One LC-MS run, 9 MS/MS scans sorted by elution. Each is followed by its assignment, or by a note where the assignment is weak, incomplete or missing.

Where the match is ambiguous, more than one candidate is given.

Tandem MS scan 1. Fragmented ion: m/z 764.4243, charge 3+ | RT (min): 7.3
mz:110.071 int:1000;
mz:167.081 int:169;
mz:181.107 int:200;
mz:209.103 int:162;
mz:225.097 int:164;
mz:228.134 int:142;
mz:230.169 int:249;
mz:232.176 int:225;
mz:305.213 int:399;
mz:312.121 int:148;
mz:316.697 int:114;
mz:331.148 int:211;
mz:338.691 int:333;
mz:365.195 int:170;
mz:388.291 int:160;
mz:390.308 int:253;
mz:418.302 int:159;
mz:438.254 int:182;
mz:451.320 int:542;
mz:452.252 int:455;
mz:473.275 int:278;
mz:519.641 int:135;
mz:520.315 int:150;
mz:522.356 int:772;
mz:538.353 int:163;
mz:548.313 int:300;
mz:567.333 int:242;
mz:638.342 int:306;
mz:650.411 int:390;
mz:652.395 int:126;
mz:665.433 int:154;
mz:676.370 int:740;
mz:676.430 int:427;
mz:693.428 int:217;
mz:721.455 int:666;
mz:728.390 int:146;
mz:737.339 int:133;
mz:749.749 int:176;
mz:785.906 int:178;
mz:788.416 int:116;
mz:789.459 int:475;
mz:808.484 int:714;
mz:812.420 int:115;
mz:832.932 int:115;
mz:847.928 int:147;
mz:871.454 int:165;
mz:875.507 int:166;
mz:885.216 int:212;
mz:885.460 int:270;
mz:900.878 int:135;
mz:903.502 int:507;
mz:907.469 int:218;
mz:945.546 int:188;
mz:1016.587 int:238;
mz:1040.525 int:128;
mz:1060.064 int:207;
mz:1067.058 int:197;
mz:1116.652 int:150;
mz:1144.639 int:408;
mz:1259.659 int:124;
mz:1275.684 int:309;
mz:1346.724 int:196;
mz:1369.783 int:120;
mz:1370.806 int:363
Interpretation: [TMTpro]-GWQLNLQMAHSAQAK[TMTpro]
Match confidence: firm, 99%
Elemental formula: C89[13C]14H165N25[15N]4O27S
Termini: one end was not made by the enzyme
Peak identities: 451.320 [y1] | 522.356 [y2] | 650.411 [y3] | 721.455 [y4] | 808.484 [y5] | 945.546 [y6] | 473.275 [y6(2+)] | 638.342 [y9(2+)] | 548.313 [b2] | 676.370 [b3] | 789.459 [b4] | 903.502 [b5] | 1016.587 [b6] | 1144.639 [b7] | 1275.684 [b8] | 1346.724 [b9] | 785.906 [b11(2+)] | 885.460 [b13(2+)] | 812.420 [b12-H2O(2+)] | 520.315 [a2] | 875.507 [a5] | 1116.652 [a7] | 181.107 [internal AH-CO] | 209.103 [internal AH] | 225.097 [internal HS] | 228.134 [internal LN] | 110.071 [Imm-H] | 305.213 [cleaved tag]

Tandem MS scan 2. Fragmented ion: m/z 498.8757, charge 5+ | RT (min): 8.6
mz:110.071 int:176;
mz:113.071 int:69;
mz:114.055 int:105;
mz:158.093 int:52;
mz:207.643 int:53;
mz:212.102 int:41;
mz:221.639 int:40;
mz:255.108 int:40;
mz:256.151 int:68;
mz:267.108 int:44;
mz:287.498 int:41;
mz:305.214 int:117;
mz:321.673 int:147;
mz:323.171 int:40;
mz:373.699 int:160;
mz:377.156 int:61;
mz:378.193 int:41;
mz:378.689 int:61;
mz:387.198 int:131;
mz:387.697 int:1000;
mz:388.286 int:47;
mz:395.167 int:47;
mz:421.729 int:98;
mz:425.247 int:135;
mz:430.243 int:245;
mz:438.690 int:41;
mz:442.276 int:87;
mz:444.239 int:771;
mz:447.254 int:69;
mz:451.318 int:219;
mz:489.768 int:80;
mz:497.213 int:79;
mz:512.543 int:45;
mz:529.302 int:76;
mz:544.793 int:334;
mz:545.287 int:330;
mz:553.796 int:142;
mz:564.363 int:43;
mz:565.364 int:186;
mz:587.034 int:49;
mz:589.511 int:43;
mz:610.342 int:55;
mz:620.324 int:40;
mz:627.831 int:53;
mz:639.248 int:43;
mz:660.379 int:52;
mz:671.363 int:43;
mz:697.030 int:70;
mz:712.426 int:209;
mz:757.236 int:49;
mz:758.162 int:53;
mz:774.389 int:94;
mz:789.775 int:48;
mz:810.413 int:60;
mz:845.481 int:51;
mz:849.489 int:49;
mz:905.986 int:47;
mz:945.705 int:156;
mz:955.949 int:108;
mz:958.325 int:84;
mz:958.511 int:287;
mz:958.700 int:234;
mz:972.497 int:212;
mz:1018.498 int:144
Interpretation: [TMTpro]-HSMNILN[Deamidated]RIQEHFNK[TMTpro]
Match confidence: fair, 75%
Could also be: [TMTpro]-HSMNILNRIQ[Deamidated]EHFNK[TMTpro] (speculative, 10%)
Peak identities (first sequence): 451.318 [y1] | 565.364 [y2] | 712.426 [y3] | 849.489 [y4] | 425.247 [y4(2+)] | 489.768 [y5(2+)] | 553.796 [y6(2+)] | 610.342 [y7(2+)] | 442.276 [b1] | 221.639 [b1(2+)] | 529.302 [b2] | 774.389 [b4] | 387.697 [b4(2+)] | 444.239 [b5(2+)] | 544.793 [y6-H2O(2+)] | 545.287 [y6-NH3(2+)] | 256.151 [b2-H2O(2+)] | 321.673 [b3-H2O(2+)] | 378.689 [b4-H2O(2+)] | 627.831 [b8-NH3(2+)] | 267.108 [internal EH] | 377.156 [internal QEH-H2O] | 395.167 [internal QEH] | 110.071 [Imm-H] | 305.214 [cleaved tag]

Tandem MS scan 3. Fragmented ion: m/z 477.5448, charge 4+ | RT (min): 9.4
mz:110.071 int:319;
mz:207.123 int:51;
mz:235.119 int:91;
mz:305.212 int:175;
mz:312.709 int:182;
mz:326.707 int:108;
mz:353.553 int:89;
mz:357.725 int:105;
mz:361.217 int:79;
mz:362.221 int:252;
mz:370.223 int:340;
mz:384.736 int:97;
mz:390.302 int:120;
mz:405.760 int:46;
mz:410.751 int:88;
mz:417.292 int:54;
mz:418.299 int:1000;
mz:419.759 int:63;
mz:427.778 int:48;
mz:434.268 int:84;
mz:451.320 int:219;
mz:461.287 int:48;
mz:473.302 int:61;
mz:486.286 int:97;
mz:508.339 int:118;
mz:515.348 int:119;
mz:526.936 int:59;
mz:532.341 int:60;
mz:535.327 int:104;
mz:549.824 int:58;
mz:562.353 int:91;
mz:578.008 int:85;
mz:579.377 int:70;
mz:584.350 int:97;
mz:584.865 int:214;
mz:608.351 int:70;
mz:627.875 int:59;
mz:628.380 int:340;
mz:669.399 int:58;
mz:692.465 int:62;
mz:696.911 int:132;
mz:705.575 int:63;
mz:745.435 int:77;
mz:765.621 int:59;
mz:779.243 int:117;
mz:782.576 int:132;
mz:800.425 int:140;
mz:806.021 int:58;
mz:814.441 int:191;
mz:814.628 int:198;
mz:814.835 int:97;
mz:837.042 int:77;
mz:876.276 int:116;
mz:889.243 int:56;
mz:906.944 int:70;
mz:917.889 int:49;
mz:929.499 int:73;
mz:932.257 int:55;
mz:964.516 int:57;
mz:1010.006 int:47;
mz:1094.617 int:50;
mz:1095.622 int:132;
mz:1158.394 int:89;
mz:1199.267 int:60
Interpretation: [TMTpro]-LPHSVLLEIQK[TMTpro] with a sodium ion in place of a proton (+21.982 Da); the site is not settled
Match confidence: good, 90%
Peak identities: 451.320 [y1] | 579.377 [y2] | 692.465 [y3] | 535.327 [y6(2+)] | 584.865 [y7(2+)] | 628.380 [y8(2+)] | 696.911 [y9(2+)] | 745.435 [y10(2+)] | 418.299 [b1] | 515.348 [b2] | 326.707 [b3(2+)] | 370.223 [b4(2+)] | 419.759 [b5(2+)] | 608.351 [b8(2+)] | 562.353 [y2-NH3] | 361.217 [b4-H2O(2+)] | 410.751 [b5-H2O(2+)] | 390.302 [a1] | 207.123 [internal PH-CO] | 235.119 [internal PH] | 110.071 [Imm-H] | 305.212 [cleaved tag]

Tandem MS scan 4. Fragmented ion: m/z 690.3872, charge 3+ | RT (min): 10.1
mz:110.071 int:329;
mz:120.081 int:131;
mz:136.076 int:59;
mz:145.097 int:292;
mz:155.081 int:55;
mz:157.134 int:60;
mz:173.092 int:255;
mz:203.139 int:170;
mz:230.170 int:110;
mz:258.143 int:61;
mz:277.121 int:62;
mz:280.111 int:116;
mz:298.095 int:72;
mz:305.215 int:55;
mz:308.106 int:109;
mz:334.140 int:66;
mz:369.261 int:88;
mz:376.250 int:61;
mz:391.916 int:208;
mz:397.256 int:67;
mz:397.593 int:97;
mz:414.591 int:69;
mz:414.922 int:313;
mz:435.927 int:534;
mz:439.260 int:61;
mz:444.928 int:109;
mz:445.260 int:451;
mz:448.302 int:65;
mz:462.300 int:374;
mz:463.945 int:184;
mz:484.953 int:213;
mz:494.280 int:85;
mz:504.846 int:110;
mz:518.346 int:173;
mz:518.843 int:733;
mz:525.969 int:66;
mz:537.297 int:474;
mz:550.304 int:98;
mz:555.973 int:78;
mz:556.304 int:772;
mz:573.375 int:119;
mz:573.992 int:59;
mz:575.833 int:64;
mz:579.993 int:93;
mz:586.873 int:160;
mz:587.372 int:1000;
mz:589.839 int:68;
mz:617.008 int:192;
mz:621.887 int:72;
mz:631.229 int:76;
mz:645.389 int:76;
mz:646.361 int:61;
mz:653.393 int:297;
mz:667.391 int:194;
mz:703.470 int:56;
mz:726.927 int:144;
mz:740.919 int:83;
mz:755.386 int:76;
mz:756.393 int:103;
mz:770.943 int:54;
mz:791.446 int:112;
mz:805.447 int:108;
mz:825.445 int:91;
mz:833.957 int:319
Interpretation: [TMTpro]-K[TMTpro]WIHC[Carbamidomethyl]FEGVTAI
Match confidence: firm, 99%
Elemental formula: C84[13C]14H151N19[15N]4O23S
Termini: one end was not made by the enzyme
Peak identities: 203.139 [y2] | 369.261 [b1(2+)] | 462.300 [b2(2+)] | 518.843 [b3(2+)] | 587.372 [b4(2+)] | 667.391 [b5(2+)] | 740.919 [b6(2+)] | 805.447 [b7(2+)] | 833.957 [b8(2+)] | 825.445 [b8-NH3(2+)] | 258.143 [internal GVT] | 334.140 [internal FEG] | 110.071 [Imm-H] | 120.081 [Imm-F] | 305.215 [cleaved tag]

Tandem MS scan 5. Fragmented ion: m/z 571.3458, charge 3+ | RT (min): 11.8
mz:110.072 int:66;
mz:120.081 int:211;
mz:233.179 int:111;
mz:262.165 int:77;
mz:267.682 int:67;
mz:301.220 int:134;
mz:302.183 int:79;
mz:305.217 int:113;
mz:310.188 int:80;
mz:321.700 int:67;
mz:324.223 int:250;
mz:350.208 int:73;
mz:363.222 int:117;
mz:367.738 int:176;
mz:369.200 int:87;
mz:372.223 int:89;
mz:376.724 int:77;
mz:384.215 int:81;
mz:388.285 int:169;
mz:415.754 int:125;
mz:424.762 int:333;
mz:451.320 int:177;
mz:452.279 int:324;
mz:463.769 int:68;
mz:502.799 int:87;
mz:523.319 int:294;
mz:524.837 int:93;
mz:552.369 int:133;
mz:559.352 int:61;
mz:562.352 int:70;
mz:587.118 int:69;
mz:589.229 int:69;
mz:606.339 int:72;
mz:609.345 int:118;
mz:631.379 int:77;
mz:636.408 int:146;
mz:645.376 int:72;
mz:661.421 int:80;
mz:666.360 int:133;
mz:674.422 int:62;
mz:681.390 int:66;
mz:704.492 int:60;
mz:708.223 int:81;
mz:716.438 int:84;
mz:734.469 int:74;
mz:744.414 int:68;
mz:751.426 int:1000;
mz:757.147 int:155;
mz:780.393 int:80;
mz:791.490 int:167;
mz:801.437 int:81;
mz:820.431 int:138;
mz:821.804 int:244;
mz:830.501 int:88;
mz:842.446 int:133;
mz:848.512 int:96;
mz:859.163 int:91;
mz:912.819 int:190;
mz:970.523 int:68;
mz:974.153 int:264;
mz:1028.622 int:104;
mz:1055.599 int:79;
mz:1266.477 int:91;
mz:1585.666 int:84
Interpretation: [TMTpro]-FAIDIGGS[Dehydrated]LTK[TMTpro]
Match confidence: fair, 80%
Could also be: [TMTpro]-FAIDIGGSLT[Dehydrated]K[TMTpro] (speculative, 5%); anything else (speculative, 15%)
Positional isomers that this scan does not fully resolve.
Peak identities (first sequence): 451.320 [y1] | 552.369 [y2] | 734.469 [y4] | 367.738 [y4(2+)] | 791.490 [y5] | 848.512 [y6] | 424.762 [y6(2+)] | 452.279 [b1] | 523.319 [b2] | 636.408 [b3] | 751.426 [b4] | 267.682 [y2-H2O(2+)] | 324.223 [y3-H2O(2+)] | 830.501 [y6-H2O] | 415.754 [y6-H2O(2+)] | 120.081 [Imm-F]

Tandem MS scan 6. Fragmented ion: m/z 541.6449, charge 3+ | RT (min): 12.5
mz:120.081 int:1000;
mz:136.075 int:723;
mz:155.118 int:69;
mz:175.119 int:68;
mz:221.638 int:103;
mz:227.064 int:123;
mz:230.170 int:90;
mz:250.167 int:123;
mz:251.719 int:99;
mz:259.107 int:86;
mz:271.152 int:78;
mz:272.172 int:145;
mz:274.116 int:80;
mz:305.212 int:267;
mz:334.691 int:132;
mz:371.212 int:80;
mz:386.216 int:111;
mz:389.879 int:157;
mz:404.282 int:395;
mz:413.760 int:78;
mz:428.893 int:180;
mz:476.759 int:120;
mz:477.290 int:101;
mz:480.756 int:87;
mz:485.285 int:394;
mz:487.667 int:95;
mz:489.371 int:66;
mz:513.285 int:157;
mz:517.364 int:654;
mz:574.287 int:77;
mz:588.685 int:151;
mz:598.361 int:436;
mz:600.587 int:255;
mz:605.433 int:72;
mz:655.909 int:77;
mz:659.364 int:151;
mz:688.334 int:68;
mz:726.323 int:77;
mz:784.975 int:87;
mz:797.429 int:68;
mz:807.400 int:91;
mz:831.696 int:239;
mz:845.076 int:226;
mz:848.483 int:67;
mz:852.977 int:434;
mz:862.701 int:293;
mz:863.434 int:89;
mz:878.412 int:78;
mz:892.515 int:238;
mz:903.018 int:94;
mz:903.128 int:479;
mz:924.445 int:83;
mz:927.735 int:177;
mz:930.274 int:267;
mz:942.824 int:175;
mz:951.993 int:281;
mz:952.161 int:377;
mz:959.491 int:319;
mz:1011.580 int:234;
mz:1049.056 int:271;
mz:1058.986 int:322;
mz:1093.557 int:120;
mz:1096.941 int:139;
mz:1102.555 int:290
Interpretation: [TMTpro]-VLFYT[Dehydrated]DLVNPR
Match confidence: fair, 70%
Could also be: [TMTpro]-VLFYTD[Dehydrated]LVNPR (speculative, 20%)
Positional isomers that this scan does not fully resolve.
Peak identities (first sequence): 175.119 [y1] | 272.172 [y2] | 386.216 [y3] | 485.285 [y4] | 598.361 [y5] | 959.491 [y8] | 404.282 [b1] | 517.364 [b2] | 892.515 [b5-H2O] | 489.371 [a2] | 120.081 [Imm-F] | 136.075 [Imm-Y] | 305.212 [cleaved tag]

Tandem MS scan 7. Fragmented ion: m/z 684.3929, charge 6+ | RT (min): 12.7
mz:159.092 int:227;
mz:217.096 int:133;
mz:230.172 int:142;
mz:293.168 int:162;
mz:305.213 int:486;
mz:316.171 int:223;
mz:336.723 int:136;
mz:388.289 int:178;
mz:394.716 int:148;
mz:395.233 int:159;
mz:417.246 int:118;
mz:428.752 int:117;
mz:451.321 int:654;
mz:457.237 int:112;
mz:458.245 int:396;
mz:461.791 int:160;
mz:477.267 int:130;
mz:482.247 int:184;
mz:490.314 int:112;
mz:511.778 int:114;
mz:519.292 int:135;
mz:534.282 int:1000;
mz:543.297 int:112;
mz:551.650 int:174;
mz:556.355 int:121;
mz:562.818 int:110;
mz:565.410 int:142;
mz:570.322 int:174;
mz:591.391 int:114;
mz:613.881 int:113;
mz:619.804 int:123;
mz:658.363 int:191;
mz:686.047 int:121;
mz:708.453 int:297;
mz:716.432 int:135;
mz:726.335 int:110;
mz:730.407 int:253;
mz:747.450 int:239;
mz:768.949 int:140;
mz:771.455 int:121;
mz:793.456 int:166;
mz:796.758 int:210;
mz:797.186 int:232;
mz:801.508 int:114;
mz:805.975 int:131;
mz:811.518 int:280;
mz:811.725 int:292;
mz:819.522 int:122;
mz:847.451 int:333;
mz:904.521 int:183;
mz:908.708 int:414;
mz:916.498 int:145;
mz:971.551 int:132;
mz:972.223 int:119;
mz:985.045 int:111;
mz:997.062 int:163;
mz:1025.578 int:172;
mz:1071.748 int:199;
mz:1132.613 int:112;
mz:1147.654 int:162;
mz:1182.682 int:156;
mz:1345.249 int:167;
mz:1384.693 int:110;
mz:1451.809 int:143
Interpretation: [TMTpro]-GDGPVQGIINFEQK[TMTpro]ESNGPVK[TMTpro]VWGSIK[TMTpro] via the M+1 peak
Match confidence: speculative, 35%
Could also be: [TMTpro]-GDGPVQGIINFEQK[TMTpro]ESN[Deamidated]GPVK[TMTpro]VWGSIK[TMTpro] (speculative, 15%); [TMTpro]-GDGPVQGIIN[Deamidated]FEQK[TMTpro]ESNGPVK[TMTpro]VWGSIK[TMTpro] (speculative, 5%); anything else (tentative, 45%)
A deamidated peptide is hard to tell from a heavier isotope of the unmodified one.
Peak identities (first sequence): 451.321 [y1] | 708.453 [y4] | 811.518 [y9(2+)] | 477.267 [b2] | 534.282 [b3] | 730.407 [b5] | 159.092 [Imm-W] | 305.213 [cleaved tag]

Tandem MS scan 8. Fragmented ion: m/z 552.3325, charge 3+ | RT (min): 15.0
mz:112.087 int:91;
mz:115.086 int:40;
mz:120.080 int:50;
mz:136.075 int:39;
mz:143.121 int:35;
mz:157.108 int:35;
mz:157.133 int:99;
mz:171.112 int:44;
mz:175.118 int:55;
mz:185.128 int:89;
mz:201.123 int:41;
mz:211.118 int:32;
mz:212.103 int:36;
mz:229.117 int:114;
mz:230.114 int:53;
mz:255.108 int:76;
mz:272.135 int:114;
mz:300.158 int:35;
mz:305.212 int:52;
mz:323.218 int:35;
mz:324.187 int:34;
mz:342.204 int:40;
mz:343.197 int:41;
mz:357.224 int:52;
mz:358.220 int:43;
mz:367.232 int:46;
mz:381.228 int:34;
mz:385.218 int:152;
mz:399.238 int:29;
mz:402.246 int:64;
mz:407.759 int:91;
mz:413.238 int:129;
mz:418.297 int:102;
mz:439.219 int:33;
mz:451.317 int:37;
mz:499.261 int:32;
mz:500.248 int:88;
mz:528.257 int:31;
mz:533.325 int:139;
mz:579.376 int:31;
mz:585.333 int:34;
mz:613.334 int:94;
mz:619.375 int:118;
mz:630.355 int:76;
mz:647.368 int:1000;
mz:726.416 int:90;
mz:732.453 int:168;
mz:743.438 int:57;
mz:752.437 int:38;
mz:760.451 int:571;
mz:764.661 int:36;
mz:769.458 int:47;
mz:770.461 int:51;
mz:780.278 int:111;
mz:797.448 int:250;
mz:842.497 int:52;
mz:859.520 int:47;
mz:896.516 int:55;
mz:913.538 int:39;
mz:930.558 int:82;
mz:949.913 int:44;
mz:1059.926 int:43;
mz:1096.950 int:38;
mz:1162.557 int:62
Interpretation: unassigned

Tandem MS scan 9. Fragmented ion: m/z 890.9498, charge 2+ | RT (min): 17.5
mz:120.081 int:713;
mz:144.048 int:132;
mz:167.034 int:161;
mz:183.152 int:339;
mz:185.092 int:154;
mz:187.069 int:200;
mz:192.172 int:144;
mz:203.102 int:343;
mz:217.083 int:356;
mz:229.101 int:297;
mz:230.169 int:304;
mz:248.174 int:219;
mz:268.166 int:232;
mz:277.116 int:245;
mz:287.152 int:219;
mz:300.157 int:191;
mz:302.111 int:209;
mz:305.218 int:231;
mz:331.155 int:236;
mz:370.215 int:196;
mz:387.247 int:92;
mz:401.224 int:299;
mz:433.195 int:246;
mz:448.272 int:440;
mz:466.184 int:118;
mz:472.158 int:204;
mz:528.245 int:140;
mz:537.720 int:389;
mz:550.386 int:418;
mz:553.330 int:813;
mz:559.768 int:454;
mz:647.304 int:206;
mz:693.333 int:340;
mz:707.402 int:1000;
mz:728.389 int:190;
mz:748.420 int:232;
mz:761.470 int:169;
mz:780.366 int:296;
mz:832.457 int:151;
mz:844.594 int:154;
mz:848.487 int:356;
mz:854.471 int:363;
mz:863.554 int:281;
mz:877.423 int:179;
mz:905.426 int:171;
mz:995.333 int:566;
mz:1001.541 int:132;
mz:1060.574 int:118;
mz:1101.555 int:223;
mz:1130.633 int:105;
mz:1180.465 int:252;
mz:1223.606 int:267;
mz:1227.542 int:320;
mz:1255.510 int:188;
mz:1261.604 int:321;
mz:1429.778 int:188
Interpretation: [TMTpro]-TFPGFFSPMLGEF
Match confidence: firm, 99%
Elemental formula: C81[13C]7H122N14[15N]2O21S
Termini: one end was not made by the enzyme
Peak identities: 693.333 [y6] | 780.366 [y7] | 553.330 [b2] | 707.402 [b4] | 854.471 [b5] | 1001.541 [b6] | 1429.778 [b10] | 277.116 [y2-H2O] | 300.157 [internal LGE] | 528.245 [internal PMLGE] | 120.081 [Imm-F]

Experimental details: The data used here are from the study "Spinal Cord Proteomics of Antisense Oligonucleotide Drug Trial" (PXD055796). The sample was obtained from Homo sapiens. The sample: run type: fraction series; material: spinal cord tissue; extract: high-pH reversed-phase peptide fraction; fraction: 25. The enzyme used for digestion was trypsin. Acquired on Orbitrap Astral with HCD.